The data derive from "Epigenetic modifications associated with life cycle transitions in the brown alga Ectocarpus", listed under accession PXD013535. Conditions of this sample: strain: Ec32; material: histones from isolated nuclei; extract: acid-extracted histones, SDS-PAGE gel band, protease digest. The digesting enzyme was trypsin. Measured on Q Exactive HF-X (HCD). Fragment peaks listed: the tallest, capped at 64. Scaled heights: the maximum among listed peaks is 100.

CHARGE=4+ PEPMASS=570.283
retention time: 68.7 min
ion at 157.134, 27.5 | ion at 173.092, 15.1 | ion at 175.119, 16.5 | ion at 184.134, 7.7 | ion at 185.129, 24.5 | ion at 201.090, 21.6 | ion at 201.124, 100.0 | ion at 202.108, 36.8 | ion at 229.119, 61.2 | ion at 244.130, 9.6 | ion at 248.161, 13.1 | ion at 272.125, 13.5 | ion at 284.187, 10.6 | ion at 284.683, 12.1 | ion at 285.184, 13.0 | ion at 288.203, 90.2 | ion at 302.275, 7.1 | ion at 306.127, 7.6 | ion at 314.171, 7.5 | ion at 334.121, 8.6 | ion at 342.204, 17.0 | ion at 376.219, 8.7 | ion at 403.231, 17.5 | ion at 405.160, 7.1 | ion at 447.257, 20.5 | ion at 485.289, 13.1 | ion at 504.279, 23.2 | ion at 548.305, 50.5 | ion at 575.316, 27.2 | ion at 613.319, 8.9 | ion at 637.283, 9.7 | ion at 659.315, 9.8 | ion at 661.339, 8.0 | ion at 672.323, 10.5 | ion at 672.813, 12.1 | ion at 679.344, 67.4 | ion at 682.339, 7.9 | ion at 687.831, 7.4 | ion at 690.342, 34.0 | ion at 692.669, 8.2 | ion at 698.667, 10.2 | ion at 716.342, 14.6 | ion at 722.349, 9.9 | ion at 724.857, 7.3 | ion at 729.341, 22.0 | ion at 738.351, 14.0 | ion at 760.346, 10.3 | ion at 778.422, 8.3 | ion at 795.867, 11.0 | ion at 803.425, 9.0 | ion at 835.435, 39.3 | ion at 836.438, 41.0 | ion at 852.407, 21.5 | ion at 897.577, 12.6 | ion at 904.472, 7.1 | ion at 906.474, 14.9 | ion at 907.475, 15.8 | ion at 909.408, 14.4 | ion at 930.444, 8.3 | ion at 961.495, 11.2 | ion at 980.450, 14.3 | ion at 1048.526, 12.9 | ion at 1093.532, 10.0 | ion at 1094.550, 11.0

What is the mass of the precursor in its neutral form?
Neutral mass = 4 × (m/z − 1.00728) = 2277.103 Da.

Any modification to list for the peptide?
None.

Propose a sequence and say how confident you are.
1. LAFDRLDFDHSGTIDATDLR | 99%

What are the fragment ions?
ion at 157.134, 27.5 a(2)+ | ion at 173.092, 15.1 unknown | ion at 175.119, 16.5 y(1)+ | ion at 184.134, 7.7 unknown | ion at 185.129, 24.5 b(2)+ | ion at 201.090, 21.6 unknown | ion at 201.124, 100.0 unknown | ion at 202.108, 36.8 unknown | ion at 229.119, 61.2 unknown | ion at 244.130, 9.6 y(4)-NH3++ | ion at 248.161, 13.1 unknown | ion at 272.125, 13.5 unknown | ion at 284.187, 10.6 unknown | ion at 284.683, 12.1 unknown | ion at 285.184, 13.0 unknown | ion at 288.203, 90.2 y(2)+ | ion at 302.275, 7.1 unknown | ion at 306.127, 7.6 unknown | ion at 314.171, 7.5 unknown | ion at 334.121, 8.6 unknown | ion at 342.204, 17.0 unknown | ion at 376.219, 8.7 unknown | ion at 403.231, 17.5 y(3)+ | ion at 405.160, 7.1 unknown | ion at 447.257, 20.5 unknown | ion at 485.289, 13.1 unknown | ion at 504.279, 23.2 y(4)+ | ion at 548.305, 50.5 unknown | ion at 575.316, 27.2 y(5)+ | ion at 613.319, 8.9 unknown | ion at 637.283, 9.7 unknown | ion at 659.315, 9.8 b(11)++ | ion at 661.339, 8.0 unknown | ion at 672.323, 10.5 unknown | ion at 672.813, 12.1 unknown | ion at 679.344, 67.4 unknown | ion at 682.339, 7.9 unknown | ion at 687.831, 7.4 b(12)++ | ion at 690.342, 34.0 y(6)+ | ion at 692.669, 8.2 unknown | ion at 698.667, 10.2 y(18)+++ | ion at 716.342, 14.6 unknown | ion at 722.349, 9.9 y(19)+++ | ion at 724.857, 7.3 unknown | ion at 729.341, 22.0 b(13)-H2O++ | ion at 738.351, 14.0 b(13)++ | ion at 760.346, 10.3 unknown | ion at 778.422, 8.3 unknown | ion at 795.867, 11.0 unknown | ion at 803.425, 9.0 y(7)+ | ion at 835.435, 39.3 unknown | ion at 836.438, 41.0 unknown | ion at 852.407, 21.5 b(15)++ | ion at 897.577, 12.6 unknown | ion at 904.472, 7.1 y(8)+ | ion at 906.474, 14.9 unknown | ion at 907.475, 15.8 unknown | ion at 909.408, 14.4 unknown | ion at 930.444, 8.3 unknown | ion at 961.495, 11.2 y(9)+ | ion at 980.450, 14.3 unknown | ion at 1048.526, 12.9 y(10)+ | ion at 1093.532, 10.0 b(9)+ | ion at 1094.550, 11.0 unknown
Probably co-isolated: DLIAEASTAGVMTAQTK/3 at m/z 569.63, with 229.119 -> b(2)+ | 248.161 -> y(2)+ | 342.204 -> b(3)+ | 376.219 -> y(3)+ | 447.257 -> y(4)+ | 548.305 -> y(5)+ | 613.319 -> b(6)+ | 679.344 -> y(6)+ | 835.435 -> y(8)+ | 906.474 -> y(9)+ | 1094.550 -> y(11)+